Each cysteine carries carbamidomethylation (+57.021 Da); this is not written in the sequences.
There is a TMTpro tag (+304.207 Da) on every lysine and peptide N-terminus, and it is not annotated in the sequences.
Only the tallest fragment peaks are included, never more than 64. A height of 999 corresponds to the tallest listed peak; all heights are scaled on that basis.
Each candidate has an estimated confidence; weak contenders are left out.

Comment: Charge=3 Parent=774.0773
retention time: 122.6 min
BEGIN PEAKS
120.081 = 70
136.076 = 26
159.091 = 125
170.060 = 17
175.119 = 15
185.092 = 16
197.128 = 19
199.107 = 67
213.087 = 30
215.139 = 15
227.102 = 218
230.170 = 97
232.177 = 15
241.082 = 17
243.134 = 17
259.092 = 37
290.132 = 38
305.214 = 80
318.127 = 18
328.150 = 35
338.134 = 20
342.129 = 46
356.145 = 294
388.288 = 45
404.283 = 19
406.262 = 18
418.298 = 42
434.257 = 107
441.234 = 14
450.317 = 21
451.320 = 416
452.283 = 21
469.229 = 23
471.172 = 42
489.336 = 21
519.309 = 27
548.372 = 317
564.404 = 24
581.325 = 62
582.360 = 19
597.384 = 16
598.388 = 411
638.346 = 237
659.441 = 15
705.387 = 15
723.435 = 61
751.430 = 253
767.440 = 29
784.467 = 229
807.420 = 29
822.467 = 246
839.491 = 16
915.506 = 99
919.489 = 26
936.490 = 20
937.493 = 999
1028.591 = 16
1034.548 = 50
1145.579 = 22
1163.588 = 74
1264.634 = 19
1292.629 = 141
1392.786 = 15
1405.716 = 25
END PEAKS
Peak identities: 451.320 is y1, 598.388 is y2, 784.467 is y3, 915.506 is y4, 1028.591 is y5, 434.257 is b1, 581.325 is b2, 638.346 is b3, 751.430 is b4, 822.467 is b5, 937.493 is b6, 1034.548 is b7, 1163.588 is b8, 1292.629 is b9, 1405.716 is b10, 767.440 is y3-NH3, 919.489 is b6-H2O, 1145.579 is b8-H2O, 406.262 is a1, 723.435 is a4, 1264.634 is a9, 185.092 is internal DP-CO, 199.107 is internal PE-CO, 213.087 is internal DP, 215.139 is internal EI-CO, 227.102 is internal PE, 241.082 is internal EE-H2O, 243.134 is internal EI, 259.092 is internal EE, 290.132 is internal MW-CO, 318.127 is internal MW, 338.134 is internal PEE-H2O, 342.129 is internal DPE, 356.145 is internal PEE, 469.229 is internal PEEI, 471.172 is internal DPEE, 120.081 is immonium F, 159.091 is immonium W, 305.214 is tag ion
Assignment: EFGIADPEEIMWFK
Confidence: firm, 99%
Competing matches: none
Modifications: only the fixed ones
Chemical formula: C97[13C]14H164N18[15N]4O29S
Calculated mass: 2319.2106 Da
Error: -0.2 ppm
Matched intensity: 84%
Cleavages seen: 13 of 13
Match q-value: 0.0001

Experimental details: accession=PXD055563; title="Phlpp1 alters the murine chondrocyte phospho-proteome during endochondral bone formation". The sample material stems from Mus musculus. Sample conditions: material: chondrocytes; extract: total protein (unenriched); fraction: 04. The protease here was trypsin. Instrument used: Orbitrap Fusion Lumos.